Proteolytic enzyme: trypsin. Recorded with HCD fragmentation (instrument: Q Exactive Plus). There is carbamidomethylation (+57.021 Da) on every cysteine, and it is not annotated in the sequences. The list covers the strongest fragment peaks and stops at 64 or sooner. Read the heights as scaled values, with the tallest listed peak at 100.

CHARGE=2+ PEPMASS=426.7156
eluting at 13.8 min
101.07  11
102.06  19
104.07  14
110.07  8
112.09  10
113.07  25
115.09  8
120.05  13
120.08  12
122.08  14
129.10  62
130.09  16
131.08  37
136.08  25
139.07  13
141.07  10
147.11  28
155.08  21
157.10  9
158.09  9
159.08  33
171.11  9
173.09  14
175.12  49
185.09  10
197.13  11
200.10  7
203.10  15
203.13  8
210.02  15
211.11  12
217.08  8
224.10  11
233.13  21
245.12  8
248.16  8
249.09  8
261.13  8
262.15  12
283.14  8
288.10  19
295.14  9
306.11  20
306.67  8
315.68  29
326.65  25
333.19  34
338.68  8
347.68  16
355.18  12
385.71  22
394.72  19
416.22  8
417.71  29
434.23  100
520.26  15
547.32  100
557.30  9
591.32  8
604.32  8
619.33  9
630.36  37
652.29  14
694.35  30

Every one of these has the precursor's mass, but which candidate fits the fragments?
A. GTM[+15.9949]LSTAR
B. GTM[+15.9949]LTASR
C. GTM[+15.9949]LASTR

B, which is GTM[+15.9949]LTASR.

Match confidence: 99%
What each peak is: 175.12 y1, 262.15 y2, 333.19 y3, 434.23 y4, 547.32 y5, 694.35 y6, 347.68 y6^2+, 159.08 b2, 306.11 b3, 158.09 y1-NH3, 245.12 y2-NH3, 416.22 y4-H2O, 630.36 y6-CH4SO, 315.68 y6-CH4SO^2+, 338.68 y6-H2O^2+, 141.07 b2-H2O, 288.10 b3-H2O, 131.08 a2, 394.72 precursor-CH4SO^2+, 417.71 precursor-H2O^2+, 155.08 internal TA-H2O, 173.09 internal TA, 233.13 internal M[+15.9949]L-CO, 249.09 internal TM[+15.9949], 261.13 internal M[+15.9949]L, 112.09 imm. R-NH3